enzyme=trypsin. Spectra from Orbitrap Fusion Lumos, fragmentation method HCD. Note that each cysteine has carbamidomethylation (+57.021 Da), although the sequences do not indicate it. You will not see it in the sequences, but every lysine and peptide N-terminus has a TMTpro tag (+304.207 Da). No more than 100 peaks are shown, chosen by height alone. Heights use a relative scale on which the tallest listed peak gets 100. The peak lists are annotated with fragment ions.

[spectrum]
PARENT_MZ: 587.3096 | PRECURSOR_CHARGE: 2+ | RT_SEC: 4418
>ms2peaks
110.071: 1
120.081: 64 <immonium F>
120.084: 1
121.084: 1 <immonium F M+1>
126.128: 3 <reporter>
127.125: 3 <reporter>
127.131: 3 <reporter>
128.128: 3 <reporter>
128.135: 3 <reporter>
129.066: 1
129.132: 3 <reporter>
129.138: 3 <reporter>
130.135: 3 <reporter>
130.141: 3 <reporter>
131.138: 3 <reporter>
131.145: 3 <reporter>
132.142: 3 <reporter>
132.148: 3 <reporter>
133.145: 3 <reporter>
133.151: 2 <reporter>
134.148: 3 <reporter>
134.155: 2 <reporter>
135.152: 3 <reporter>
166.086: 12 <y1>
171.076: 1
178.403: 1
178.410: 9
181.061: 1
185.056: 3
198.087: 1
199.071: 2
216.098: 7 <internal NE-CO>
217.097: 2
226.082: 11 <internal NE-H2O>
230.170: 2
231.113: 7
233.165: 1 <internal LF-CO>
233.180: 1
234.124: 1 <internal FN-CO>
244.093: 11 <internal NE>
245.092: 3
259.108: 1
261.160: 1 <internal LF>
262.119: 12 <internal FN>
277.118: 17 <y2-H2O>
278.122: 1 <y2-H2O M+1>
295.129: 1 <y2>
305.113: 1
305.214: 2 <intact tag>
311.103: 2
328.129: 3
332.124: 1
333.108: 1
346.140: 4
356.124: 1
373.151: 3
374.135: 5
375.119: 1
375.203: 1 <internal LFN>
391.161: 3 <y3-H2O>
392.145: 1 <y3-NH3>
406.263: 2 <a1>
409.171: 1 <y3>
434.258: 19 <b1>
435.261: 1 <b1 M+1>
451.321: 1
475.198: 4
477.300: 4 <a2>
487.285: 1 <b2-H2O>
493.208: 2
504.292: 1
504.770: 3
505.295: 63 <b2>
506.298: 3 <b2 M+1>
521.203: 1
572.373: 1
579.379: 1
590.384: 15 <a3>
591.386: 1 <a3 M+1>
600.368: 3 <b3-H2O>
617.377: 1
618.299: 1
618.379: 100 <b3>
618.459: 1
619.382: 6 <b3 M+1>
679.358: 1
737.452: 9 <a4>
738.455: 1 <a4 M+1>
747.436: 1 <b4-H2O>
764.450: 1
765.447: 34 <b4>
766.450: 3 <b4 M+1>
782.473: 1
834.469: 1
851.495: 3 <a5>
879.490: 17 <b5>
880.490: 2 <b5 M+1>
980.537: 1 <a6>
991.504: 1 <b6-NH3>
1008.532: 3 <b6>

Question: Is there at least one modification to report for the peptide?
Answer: Nope.

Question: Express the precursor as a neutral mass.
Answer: 1172.605 Da, which is the difference m/z − 1.00728 multiplied by 2.

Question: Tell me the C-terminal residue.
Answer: Residue: phenylalanine (F).

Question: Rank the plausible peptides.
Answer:
- EALFNEF, confident

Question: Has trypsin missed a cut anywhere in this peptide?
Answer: Missed cleavages: none.

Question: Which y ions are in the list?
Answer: y1, y2 and y3.

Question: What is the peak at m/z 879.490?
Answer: mz=879.490; ion=b5; description=the first 5 residues (EALFN), charge 1+

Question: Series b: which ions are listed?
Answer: b1, b2, b3, b4, b5 and b6.